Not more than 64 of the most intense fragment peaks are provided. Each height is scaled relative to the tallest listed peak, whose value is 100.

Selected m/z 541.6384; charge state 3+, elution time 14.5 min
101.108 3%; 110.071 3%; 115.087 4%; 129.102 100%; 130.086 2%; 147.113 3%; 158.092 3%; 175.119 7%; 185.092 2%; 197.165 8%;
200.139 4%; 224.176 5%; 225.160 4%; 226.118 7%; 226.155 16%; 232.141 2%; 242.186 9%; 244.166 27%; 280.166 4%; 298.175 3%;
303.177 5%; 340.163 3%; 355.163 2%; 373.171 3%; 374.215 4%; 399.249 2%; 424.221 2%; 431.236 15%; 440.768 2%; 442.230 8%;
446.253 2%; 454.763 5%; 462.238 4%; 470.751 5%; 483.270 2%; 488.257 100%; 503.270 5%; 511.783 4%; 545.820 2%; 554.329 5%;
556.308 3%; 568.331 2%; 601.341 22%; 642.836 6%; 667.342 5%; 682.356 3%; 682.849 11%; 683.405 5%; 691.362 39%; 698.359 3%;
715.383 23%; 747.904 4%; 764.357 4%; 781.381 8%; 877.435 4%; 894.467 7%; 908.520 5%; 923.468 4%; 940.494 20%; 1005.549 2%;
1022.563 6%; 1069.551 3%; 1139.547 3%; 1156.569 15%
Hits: {"KLPKSEPQNLGGAAGR": "99%"}
Modifications: none
Chemical formula: C69H119N23O22
Monoisotopic mass: 1621.8900 Da
Mass error: +2.1 ppm
Matched intensity: 65%
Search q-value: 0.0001
From protein: Ras-related protein Rab-5B (RAB5B, P61020)
Organism: Homo sapiens
Observed mass: 1621.893 Da
Residues the ladder does not order: S5-E6, P7-Q8
Assigned peaks: a1 at 101.108 | y1-NH3 at 158.092 | y1 at 175.119 | b2-H2O at 224.176 | b2-NH3 at 225.160 | PQ internal at 226.118 | PK internal at 226.155 | y2 at 232.141 | b2 at 242.186 | y3 at 303.177 | PQN internal at 340.163 | EPQ internal at 355.163 | y4 at 374.215 | y5 at 431.236 | PKSE internal at 442.230 | b8-NH3 2+ at 446.253 | b8 2+ at 454.763 | y10-NH3 2+ at 462.238 | y10 2+ at 470.751 | y6 at 488.257 | b9-NH3 2+ at 503.270 | b9 2+ at 511.783 | b10 2+ at 568.331 | y7 at 601.341 | y13 2+ at 642.836 | PKSEPQ internal at 667.342 | y14-H2O 2+ at 682.356 | y14-NH3 2+ at 682.849 | b6 at 683.405 | y14 2+ at 691.362 | y8-NH3 at 698.359 | y8 at 715.383 | y15 2+ at 747.904 | b8 at 908.520 | y10-NH3 at 923.468 | y10 at 940.494 | b9 at 1022.563 | y12-NH3 at 1139.547 | y12 at 1156.569

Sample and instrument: Sample from Homo sapiens. Recorded for this sample: material: right atrium biopsy; clinical group: mitral valve regurgitation; fraction: 6. Proteolytic enzyme: trypsin. Measured on Q Exactive (HCD).